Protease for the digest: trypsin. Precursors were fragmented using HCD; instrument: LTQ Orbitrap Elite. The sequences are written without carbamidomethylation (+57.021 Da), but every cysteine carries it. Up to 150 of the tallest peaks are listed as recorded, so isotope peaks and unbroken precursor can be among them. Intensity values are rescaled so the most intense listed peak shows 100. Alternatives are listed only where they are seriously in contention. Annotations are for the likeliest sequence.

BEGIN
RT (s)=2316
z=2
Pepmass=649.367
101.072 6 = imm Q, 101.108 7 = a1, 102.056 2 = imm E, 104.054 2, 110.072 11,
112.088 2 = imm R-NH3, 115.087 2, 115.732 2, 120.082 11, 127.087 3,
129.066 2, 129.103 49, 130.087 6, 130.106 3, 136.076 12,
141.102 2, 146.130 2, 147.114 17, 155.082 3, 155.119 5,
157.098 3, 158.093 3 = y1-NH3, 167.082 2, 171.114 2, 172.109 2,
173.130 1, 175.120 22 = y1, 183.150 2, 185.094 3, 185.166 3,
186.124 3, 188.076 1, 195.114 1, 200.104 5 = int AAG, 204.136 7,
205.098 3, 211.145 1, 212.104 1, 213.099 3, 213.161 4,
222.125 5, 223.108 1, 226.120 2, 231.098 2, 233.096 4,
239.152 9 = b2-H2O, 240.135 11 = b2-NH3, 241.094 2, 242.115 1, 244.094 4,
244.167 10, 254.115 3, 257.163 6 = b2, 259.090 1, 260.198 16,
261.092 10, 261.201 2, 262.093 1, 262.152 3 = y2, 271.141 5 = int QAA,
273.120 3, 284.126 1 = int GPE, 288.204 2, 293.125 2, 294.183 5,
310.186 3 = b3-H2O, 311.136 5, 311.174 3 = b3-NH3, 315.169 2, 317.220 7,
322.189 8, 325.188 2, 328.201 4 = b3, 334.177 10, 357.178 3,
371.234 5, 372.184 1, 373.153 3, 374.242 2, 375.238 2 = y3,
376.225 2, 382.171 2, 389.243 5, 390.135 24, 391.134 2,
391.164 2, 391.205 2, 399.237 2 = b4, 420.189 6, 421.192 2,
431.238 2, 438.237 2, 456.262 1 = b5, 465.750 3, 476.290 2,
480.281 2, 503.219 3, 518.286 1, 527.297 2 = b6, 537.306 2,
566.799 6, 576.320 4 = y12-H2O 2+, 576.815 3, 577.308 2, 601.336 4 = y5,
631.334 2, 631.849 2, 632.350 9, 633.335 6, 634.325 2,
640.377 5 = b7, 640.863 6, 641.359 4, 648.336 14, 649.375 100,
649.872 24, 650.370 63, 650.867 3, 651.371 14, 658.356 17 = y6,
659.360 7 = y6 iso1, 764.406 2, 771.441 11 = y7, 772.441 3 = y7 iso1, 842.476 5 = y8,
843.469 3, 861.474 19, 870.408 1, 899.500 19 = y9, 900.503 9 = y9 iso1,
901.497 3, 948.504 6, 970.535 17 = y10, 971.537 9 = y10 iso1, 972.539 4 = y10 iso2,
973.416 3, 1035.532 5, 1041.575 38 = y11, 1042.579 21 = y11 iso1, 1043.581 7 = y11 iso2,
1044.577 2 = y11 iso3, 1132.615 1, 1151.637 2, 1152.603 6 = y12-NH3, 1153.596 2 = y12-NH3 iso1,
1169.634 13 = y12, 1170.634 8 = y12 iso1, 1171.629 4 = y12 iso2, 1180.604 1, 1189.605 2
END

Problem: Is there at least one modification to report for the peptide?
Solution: No, none to report.

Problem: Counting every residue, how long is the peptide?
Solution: Its length is 13 residues.

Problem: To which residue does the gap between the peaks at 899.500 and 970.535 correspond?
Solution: Spacing 71.035 -> alanine (A), residue mass 71.037.

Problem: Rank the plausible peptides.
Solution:
1. KQAAGALGPELSR [almost certain]

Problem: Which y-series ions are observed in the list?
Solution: y1, y2, y3, y5, y6, y7, y8, y9, y10, y11 and y12.

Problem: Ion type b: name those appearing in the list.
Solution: b2, b3, b4, b5, b6 and b7.

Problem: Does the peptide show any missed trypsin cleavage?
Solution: The count is 1, after K1.

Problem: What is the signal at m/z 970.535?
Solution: The peak at m/z 970.535 is the ion y10, which here means the last 10 residues (AGALGPELSR), charge 1+.